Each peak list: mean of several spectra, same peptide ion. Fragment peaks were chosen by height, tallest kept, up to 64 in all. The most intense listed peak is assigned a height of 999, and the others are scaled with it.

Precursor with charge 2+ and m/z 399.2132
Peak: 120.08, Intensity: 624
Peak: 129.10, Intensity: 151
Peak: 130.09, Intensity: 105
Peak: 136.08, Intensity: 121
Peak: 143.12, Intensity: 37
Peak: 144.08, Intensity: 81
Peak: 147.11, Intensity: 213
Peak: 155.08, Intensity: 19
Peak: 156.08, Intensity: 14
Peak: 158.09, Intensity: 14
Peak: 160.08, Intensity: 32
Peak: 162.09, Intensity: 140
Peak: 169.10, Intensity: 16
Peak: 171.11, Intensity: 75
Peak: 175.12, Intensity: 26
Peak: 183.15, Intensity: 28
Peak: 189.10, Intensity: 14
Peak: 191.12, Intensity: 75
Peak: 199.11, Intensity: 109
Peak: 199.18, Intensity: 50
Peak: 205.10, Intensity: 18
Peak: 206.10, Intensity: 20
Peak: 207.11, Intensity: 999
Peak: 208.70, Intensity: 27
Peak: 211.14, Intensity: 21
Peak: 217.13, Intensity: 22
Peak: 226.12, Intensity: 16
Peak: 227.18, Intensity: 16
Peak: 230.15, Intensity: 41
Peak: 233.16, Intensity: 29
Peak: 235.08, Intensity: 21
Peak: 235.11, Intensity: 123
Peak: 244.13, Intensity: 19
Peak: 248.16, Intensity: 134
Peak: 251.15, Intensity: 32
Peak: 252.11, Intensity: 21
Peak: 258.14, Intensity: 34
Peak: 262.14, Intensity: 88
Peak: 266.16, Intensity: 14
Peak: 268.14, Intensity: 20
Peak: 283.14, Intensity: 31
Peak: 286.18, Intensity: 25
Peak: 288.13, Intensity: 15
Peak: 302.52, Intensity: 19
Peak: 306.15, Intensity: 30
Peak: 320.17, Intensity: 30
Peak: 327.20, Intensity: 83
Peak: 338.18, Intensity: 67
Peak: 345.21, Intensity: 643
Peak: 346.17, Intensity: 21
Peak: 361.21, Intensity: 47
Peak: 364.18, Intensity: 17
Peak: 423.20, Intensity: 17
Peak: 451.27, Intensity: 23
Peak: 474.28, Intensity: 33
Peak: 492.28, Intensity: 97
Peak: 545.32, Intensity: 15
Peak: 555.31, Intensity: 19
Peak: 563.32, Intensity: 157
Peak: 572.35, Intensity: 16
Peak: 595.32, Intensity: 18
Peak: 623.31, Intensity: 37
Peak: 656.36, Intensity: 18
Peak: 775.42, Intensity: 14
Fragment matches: 147.11 [y1] | 248.16 [y2] | 345.21 [y3] | 492.28 [y4] | 563.32 [y5] | 235.11 [b2] | 306.15 [b3] | 129.10 [y1-18] | 130.09 [y1-17] | 230.15 [y2-18] | 327.20 [y3-18] | 288.13 [b3-18] | 207.11 [a2] | 171.11 [internal PT-28] | 199.11 [internal PT] | 346.17 [internal FPT] | 120.08 [imm. F]
Top hit: SFAFPTK
Confidence: 99%
Molecular formula: C39H56N8O10; Cleavages seen: 5 of 6; Order taken from the database: S1-F2

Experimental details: organism=Escherichia coli. Fragmentation by HCD.